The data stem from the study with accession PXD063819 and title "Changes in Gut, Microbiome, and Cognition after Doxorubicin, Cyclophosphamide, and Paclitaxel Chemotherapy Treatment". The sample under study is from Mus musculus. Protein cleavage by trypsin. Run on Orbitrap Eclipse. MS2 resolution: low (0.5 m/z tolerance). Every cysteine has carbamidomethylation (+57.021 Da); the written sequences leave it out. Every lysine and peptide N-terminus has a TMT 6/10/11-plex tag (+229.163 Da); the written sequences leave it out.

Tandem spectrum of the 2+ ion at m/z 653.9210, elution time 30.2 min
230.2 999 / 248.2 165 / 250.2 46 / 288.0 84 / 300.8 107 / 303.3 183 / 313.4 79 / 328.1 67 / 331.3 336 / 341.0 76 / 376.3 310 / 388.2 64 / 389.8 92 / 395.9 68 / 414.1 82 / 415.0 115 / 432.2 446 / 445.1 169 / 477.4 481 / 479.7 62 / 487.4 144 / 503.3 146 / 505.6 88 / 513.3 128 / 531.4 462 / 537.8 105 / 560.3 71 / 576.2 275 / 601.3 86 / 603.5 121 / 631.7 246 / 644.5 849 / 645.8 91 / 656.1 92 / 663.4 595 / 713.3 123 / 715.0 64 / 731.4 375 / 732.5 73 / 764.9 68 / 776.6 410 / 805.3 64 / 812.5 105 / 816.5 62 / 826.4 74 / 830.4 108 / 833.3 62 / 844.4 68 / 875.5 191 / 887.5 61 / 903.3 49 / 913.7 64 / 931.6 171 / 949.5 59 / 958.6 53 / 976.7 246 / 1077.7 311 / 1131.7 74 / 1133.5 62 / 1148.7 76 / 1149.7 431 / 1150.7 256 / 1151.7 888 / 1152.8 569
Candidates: {"TTVLSVTK": 0.99}
Mods: only the fixed ones
Elemental formula: C53[13C]8H109N11[15N]2O17
Mass error: +0.1 ppm
Explained intensity: 45%
Bonds covered: 7 of 7
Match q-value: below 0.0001
Organism: Mus musculus
Neutral mass: 1305.827 Da
Interpreted peaks: 303.3: a1 | 331.3: b1 | 376.3: y1 | 432.2: b2 | 477.4: y2 | 503.3: a3 | 513.3: b3-H2O | 531.4: b3 | 644.5: b4 | 663.4: y4 | 731.4: b5 | 732.5: b5 isotope | 776.6: y5 | 812.5: b6-H2O | 830.4: b6 | 875.5: y6 | 913.7: b7-H2O | 931.6: b7 | 958.6: y7-H2O | 976.7: y7